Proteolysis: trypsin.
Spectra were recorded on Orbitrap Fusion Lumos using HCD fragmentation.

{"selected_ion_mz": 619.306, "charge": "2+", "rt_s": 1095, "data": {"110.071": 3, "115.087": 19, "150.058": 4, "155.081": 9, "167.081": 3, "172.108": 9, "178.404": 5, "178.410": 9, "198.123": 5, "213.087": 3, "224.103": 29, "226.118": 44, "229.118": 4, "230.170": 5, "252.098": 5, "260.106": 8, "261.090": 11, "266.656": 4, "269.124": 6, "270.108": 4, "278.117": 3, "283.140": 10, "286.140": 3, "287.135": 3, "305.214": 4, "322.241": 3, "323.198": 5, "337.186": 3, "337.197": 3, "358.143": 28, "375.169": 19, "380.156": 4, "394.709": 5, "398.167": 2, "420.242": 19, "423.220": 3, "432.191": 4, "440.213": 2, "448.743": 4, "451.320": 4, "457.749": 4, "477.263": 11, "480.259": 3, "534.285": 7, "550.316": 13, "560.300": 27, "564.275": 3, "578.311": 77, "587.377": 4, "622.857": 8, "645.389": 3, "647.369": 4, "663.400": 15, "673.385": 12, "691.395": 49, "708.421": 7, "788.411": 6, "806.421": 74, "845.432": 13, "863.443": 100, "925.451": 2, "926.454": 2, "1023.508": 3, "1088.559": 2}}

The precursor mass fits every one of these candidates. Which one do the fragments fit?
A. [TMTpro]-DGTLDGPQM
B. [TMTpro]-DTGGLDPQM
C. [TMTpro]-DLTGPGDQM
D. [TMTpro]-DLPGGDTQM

Select A ([TMTpro]-DGTLDGPQM). A count of matched b and y ions gives 11 for A, 7 for B, 5 for C and 4 for D.

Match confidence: high
Assigned peaks:
863.44  b(6)
578.31  b(3)
806.42  b(5)
691.40  b(4)
226.12  internal PQ
358.14  y(3)-NH3
560.30  b(3)-H2O
420.24  b(1)
375.17  y(3)
663.40  a(4)
550.32  a(3)
845.43  b(6)-H2O
673.39  b(4)-H2O
477.26  b(2)
261.09  y(2)-NH3
283.14  internal GPQ
155.08  internal GP
260.11  y(2)-H2O
788.41  b(5)-H2O
198.12  internal PQ-CO
432.19  y(4)
150.06  y(1)
305.21  cleaved tag
229.12  internal LD
270.11  internal DGP
286.14  internal LDG
278.12  y(2)
1088.56  b(8)
398.17  internal DGPQ